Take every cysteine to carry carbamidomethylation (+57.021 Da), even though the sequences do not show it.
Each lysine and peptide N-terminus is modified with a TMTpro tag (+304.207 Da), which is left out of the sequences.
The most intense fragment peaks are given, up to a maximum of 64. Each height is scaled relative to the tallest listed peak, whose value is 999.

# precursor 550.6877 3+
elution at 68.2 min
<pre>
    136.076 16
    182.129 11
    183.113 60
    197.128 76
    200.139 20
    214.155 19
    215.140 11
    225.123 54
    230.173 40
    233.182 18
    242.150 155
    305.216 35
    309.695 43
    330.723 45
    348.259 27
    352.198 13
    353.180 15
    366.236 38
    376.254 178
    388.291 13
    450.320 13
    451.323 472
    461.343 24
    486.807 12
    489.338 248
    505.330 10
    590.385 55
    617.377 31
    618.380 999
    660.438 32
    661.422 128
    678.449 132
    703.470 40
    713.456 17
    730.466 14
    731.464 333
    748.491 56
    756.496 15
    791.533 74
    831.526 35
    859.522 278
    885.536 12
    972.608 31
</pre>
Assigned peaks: 214.155 is int. LQ-CO, 242.150 is int. LQ, 305.216 is whole tag, 348.259 is a1, 376.254 is b1, 451.323 is y1, 461.343 is a2, 489.338 is b2, 590.385 is a3, 618.380 is b3, 660.438 is y3-H2O, 661.422 is y3-NH3, 678.449 is y3, 703.470 is a4, 713.456 is b4-H2O, 731.464 is b4, 791.533 is y4, 831.526 is a5, 859.522 is b5, 972.608 is b6
Potential peptides: {"AIELQLQVK": "high"}
Modified residues: only the fixed ones
Formula: C63[13C]14H134N14[15N]4O20
Calculated monoisotopic mass: 1649.0373 Da
Mass error: +2.4 ppm
Intensity explained: 84%
Bond coverage: 7 of 8
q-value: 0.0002
Source protein: RNA polymerase II-associated protein 3 (RPAP3, Q9H6T3)
Organism: Homo sapiens
Observed mass: 1649.041 Da

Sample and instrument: Species of origin: Homo sapiens. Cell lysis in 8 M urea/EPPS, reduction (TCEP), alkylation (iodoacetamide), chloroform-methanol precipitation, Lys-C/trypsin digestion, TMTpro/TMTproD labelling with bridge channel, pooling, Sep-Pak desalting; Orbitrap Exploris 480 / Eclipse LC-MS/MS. Conditions of this sample: material: cells. Enzymatic digestion was performed using trypsin. The peptide ions were fragmented by HCD.